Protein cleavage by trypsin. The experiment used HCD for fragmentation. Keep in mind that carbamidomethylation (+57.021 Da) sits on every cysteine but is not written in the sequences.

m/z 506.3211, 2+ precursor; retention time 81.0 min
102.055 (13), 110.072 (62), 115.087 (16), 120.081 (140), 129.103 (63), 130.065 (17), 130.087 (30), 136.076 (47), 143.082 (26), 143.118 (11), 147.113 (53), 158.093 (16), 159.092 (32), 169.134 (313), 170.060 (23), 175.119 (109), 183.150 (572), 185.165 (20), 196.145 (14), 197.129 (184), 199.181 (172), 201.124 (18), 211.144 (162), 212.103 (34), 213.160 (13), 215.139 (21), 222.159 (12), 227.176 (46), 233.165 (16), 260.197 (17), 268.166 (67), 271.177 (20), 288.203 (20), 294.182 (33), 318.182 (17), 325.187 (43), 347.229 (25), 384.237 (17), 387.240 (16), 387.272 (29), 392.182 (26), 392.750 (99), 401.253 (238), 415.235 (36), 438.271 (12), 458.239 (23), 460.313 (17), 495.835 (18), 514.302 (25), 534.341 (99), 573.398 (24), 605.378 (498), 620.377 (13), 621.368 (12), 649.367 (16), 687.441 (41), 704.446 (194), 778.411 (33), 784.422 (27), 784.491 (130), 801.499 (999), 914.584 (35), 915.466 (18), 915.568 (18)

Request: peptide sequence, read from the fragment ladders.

Since the precursor at m/z 506.3211 has charge 2+, its neutral mass is 1010.628 Da.

With water plus a proton (19.018) as the starting point, the y ladder from the C-terminus reads:
y1 175.119: +156.101 = R
y2 288.203: +113.084 = L/I
y3 387.272: +99.069 = V
y4 534.341: +147.069 = F
y5 605.378: +71.037 = A
y6 704.446: +99.068 = V
y7 801.499: +97.053 = P
y8 914.584: +113.085 = L/I
The whole peptide (MH+) lies 97.05 above the last y ion, matching P

For the matched peptide, PLPVAFVLR, the calculated mass is 1010.628 Da. Telling L from I takes more than these masses.

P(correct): 99%
Assignments: 175.119 = y1, 288.203 = y2, 387.272 = y3, 534.341 = y4, 605.378 = y5, 704.446 = y6, 801.499 = y7, 401.253 = y7²⁺, 914.584 = y8, 211.144 = b2, 158.093 = y1-NH3, 271.177 = y2-NH3, 183.150 = a2, 169.134 = internal PV-CO, 185.165 = internal VL-CO, 197.129 = internal PV, 213.160 = internal VL, 268.166 = internal PVA, 318.182 = internal VAF, 415.235 = internal PVAF, 514.302 = internal PVAFV, 120.081 = imm. F